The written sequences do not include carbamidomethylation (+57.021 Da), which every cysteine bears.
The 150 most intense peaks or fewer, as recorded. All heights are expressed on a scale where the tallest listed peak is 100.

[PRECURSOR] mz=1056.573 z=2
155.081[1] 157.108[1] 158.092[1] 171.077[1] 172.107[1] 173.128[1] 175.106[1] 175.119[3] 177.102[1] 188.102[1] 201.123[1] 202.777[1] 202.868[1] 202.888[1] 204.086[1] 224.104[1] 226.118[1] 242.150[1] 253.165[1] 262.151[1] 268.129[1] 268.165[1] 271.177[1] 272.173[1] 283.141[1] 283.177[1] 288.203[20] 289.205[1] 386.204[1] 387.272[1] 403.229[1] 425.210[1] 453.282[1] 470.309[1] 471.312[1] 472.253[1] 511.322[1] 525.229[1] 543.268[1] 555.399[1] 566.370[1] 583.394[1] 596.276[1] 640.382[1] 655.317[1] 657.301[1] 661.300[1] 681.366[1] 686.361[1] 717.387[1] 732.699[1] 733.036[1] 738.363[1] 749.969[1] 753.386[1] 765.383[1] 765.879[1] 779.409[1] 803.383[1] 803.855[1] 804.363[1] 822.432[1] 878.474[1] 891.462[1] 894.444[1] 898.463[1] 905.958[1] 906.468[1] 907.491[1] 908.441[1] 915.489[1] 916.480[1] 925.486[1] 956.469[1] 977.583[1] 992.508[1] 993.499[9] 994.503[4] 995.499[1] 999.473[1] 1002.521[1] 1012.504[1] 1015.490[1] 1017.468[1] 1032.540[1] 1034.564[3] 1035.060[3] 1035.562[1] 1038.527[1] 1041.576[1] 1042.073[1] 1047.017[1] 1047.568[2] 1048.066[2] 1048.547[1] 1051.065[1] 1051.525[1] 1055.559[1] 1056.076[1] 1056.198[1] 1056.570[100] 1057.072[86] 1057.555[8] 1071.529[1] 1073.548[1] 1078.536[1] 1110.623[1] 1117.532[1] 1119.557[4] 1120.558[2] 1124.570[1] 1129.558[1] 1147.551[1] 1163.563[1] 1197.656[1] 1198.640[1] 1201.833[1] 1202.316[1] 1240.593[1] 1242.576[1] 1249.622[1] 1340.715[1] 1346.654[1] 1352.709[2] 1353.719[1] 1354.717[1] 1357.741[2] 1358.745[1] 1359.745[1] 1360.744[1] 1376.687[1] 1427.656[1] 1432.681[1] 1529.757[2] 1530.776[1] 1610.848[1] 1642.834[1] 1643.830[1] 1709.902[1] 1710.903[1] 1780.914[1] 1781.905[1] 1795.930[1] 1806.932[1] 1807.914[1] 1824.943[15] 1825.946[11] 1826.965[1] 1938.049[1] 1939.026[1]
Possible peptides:
1) TVIRLPSGSGAASPTGSAVDIR [99%]
Monoisotopic mass: 2111.1335 Da
Share of listed intensity explained: 78%
Backbone bonds with an ion: 11 of 21
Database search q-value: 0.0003
From protein: Neuroblast differentiation-associated protein AHNAK (AHNAK, Q09666)
Location: 204-225
Order not fixed by the main ion series: T1-V2, I3-R4, P6-A11, P14-T15, G16-A18
Peak assignments:
157.11: y1-H2O+
158.09: y1-NH3+
173.13: a2+
175.12: y1+
201.12: b2+
271.18: y2-NH3+
288.20: y2+
289.21: y2+ M+1
386.20: y3-NH3+
403.23: y3+
453.28: b4-NH3+
470.31: b4+
471.31: b4+ M+1
555.40: a5+
566.37: b5-NH3+
583.39: b5+
717.39: y7+
765.38: y17++
765.88: y17++ M+1
891.46: y19-NH3++
898.46: y9-NH3+
915.49: y9+
1002.52: y10+
1047.57: precursor-H2O++
1048.07: precursor-H2O++ M+1
1056.57: precursor++
1057.07: precursor++ M+1
1073.55: y11+
1110.62: b12+
1197.66: b13+
1529.76: y17+
1610.85: b18+
1642.83: y18+
1643.83: y18+ M+1
1709.90: b19+
1710.90: b19+ M+1
1780.91: y19-H2O+
1781.91: y19-H2O+ M+1
1806.93: b20-H2O+
1824.94: b20+
1825.95: b20+ M+1
1938.05: b21+

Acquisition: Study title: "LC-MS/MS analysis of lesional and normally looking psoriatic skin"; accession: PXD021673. This one is from Homo sapiens. Sample details: material: healthy skin; clinical group: healthy volunteer. The proteins underwent trypsin digestion. Setup: Q Exactive, HCD.